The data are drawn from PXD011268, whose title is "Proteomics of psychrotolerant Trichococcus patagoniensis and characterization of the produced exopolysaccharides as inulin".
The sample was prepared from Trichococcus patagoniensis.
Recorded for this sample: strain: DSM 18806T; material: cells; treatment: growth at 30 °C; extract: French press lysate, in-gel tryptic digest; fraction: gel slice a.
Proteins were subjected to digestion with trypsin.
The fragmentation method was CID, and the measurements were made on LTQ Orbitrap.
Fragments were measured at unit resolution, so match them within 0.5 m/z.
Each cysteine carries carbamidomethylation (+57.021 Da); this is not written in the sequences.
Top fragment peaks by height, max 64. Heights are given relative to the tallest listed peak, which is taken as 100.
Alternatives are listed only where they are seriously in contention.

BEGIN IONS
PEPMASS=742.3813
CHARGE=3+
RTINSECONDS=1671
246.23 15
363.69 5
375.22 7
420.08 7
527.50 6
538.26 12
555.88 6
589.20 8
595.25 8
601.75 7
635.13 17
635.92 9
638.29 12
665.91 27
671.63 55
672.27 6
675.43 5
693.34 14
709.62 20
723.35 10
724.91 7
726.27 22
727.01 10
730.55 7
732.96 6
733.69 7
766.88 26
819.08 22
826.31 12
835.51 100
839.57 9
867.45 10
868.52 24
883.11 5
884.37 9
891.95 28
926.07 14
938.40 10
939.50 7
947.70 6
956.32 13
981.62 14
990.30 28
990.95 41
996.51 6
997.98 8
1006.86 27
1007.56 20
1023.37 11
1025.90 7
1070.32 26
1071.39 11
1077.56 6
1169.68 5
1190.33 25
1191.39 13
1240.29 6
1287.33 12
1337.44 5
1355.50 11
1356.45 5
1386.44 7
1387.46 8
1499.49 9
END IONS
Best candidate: VLTEIHSNETYVLHVDEAR
Confidence: confident, 99%
Mods: none; Monoisotopic mass: 2224.1124 Da; Precursor mass error: +4.3 ppm; Bonds covered: 16 of 18; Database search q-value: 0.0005; Source protein: Alanine--tRNA ligase (alaS, A0A2T5IR94); Position in protein: 543-561; Protein's organism: Trichococcus patagoniensis; Stretches of unproven order: N8-E9, T10-Y11
Assigned peaks:
* 835.51 = y14++
* 671.63 = y17+++
* 990.95 = b17++
* 891.95 = y15++
* 1006.86 = y17++
* 766.88 = y13++
* 868.52 = b15++
* 726.27 = y6
* 819.08 = b14++
* 709.62 = y18+++
* 246.23 = y2
* 926.07 = b16++
* 981.62 = b17-H2O++
* 693.34 = b6
* 956.32 = y16++
* 826.31 = y14-H2O++
* 538.26 = b5-H2O
* 1287.33 = b11
* 638.29 = y16+++
* 1023.37 = b9
* 938.40 = y8
* 723.35 = y12++
* 1499.49 = b13
* 839.57 = y7
* 997.98 = y17-H2O++
* 595.25 = y15+++
* 589.20 = y5
* 1386.44 = b12
* 601.75 = y10++
* 939.50 = y8 13C
* 420.08 = y7++
* 1025.90 = b18++
* 375.22 = y3
* 883.11 = y15-H2O++
* 675.43 = b6-H2O
* 363.69 = y6++